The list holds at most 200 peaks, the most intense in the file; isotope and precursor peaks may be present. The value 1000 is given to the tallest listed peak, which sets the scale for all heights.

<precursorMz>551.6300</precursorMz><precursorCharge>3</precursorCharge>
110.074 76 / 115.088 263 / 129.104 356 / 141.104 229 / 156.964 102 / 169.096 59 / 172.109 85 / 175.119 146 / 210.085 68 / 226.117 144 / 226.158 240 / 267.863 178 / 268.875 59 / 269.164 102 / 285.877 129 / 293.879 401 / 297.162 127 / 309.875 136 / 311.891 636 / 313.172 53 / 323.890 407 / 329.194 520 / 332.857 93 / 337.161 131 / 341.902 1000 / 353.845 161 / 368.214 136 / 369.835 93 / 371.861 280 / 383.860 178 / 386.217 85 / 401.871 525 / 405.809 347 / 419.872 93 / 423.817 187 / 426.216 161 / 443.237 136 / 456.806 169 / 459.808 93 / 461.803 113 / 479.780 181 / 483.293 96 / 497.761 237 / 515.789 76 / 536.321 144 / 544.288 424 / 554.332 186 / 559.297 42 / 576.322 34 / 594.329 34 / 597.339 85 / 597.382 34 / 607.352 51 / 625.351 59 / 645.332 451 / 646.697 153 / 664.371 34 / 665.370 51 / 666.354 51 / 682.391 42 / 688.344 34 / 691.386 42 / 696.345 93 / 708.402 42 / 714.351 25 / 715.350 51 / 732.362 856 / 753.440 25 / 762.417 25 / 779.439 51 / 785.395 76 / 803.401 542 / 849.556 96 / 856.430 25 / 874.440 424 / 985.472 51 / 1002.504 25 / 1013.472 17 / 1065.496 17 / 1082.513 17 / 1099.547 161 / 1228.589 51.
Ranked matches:
* APKKEPQAASTTNPGR (confident, 99%)
Molecular formula: C69H117N23O24
Calculated mass: 1651.8642 Da
Error: +2.4 ppm
Matched intensity: 36%
Backbone bonds with an ion: 12 of 15
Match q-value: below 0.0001
Protein match: Ribonuclease E (Cgl2364, Q8NN49)
Organism: Corynebacterium glutamicum
Measured neutral mass: 1651.868 Da
Order taken from the database: A1-P2, P14-G15
Fragment annotation: 175.12 [y1+] | 329.19 [y3+] | 443.24 [y4+] | 544.29 [y5+] | 645.33 [y6+] | 732.36 [y7+] | 803.40 [y8+] | 874.44 [y9+] | 1002.50 [y10+] | 1099.55 [y11+] | 1228.59 [y12+] | 169.10 [b2+] | 554.33 [b5+] | 779.44 [b7+] | 426.22 [y4-NH3+] | 714.35 [y7-H2O+] | 715.35 [y7-NH3+] | 785.40 [y8-H2O+] | 856.43 [y9-H2O+] | 985.47 [y10-NH3+] | 1082.51 [y11-NH3+] | 536.32 [b5-H2O+] | 762.42 [b7-NH3+] | 141.10 [a2+] | 483.29 [internal PKKE] | 708.40 [internal PKKEPQ]

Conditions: The sample was obtained from Corynebacterium glutamicum ATCC 13032. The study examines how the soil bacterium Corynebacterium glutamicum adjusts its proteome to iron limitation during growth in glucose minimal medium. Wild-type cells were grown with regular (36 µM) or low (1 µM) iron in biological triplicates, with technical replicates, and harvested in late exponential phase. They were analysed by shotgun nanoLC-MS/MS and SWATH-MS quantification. Sample details: strain: ATCC 13032; genotype: wild type; material: cells; medium: glucose minimal medium; time: late exponential phase; treatment: regular iron; dose: 36 µM iron. Digest: trypsin. Measured on TripleTOF 6600.